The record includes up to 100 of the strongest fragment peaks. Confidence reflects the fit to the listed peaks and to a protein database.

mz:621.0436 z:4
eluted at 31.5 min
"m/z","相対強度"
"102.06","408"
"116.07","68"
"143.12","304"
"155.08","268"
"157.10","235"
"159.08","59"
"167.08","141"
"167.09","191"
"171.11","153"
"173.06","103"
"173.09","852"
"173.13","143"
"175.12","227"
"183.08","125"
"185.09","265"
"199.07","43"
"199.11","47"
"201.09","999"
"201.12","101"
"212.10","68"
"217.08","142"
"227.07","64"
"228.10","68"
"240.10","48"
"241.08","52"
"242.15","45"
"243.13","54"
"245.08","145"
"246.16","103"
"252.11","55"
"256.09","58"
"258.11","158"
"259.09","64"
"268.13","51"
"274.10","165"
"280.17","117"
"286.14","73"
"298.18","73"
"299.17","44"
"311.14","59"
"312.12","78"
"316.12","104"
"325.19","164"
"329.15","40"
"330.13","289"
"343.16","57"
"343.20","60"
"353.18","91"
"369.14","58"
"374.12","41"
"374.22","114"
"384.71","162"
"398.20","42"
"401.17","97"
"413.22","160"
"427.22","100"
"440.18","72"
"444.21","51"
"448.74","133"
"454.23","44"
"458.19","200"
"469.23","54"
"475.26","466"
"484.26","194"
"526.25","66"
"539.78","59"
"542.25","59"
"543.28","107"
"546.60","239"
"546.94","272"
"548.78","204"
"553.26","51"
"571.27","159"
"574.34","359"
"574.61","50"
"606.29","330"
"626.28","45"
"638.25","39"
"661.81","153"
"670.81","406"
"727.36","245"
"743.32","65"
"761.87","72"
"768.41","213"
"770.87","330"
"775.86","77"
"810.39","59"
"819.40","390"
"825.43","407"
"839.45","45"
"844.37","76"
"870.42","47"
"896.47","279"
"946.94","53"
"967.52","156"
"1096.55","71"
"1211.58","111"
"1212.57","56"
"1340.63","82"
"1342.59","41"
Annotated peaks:
175.12,y1
246.16,y2
374.22,y3
475.26,y4
574.34,y5
768.41,y6
384.71,y6²⁺
825.43,y7
413.22,y7²⁺
896.47,y8
448.74,y8²⁺
967.52,y9
484.26,y9²⁺
1096.55,y10
548.78,y10²⁺
1211.58,y11
606.29,y11²⁺
1340.63,y12
670.81,y12²⁺
727.36,y13²⁺
770.87,y14²⁺
819.40,y15²⁺
546.60,y15³⁺
201.09,b2
330.13,b3
401.17,b4
458.19,b5
571.27,b6
743.32,b8
844.37,b9
539.78,y10-H2O²⁺
661.81,y12-H2O²⁺
761.87,y14-H2O²⁺
810.39,y15-H2O²⁺
946.94,y18-H2O²⁺
183.08,b2-H2O
312.12,b3-H2O
440.18,b5-H2O
553.26,b6-H2O
173.09,a2
543.28,a6
143.12,GI-CO internal
157.10,PS-CO internal
167.08,PS-H2O internal
171.11,GI internal
173.06,GD internal
173.13,SL-CO internal
185.09,PS internal
199.07,DT-H2O internal
199.11,TP internal
201.12,SL internal
217.08,DT internal
227.07,ED-H2O internal
240.10,EAG-H2O internal
241.08,EE-H2O internal
242.15,AGI internal
243.13,LE internal
245.08,ED internal
252.11,GH(cam) internal
256.09,GDT-H2O internal
258.11,EAG internal
259.09,EE internal
274.10,GDT internal
280.17,PSL-H2O internal
286.14,IGD internal
298.18,PSL internal
299.17,AGIG internal
316.12,DEA internal
329.15,EAAG internal
343.16,GIGD internal
374.12,EDE internal
427.22,PSLE internal
542.25,PSLED internal
102.06,imm E
546.94,y15³⁺+i
Peptide: AEEAGIGDTPSLEDEAAGH(cam)VTQAR, probable, 90%
Error: +1.5 ppm
Neutral mass: 2480.145 Da
Order not shown by the fragments: A1-E2, G7-D8

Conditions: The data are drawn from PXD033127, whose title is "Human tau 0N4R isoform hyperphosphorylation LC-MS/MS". The sample was sourced from Homo sapiens. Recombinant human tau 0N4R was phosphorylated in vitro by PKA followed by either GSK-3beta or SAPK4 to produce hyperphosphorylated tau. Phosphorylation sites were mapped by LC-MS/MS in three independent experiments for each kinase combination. The sample: material: recombinant tau 0N4R protein; genotype: wild type tau; treatment: PKA then GSK-3beta phosphorylation. Protein cleavage by trypsin. The instrument was Q Exactive.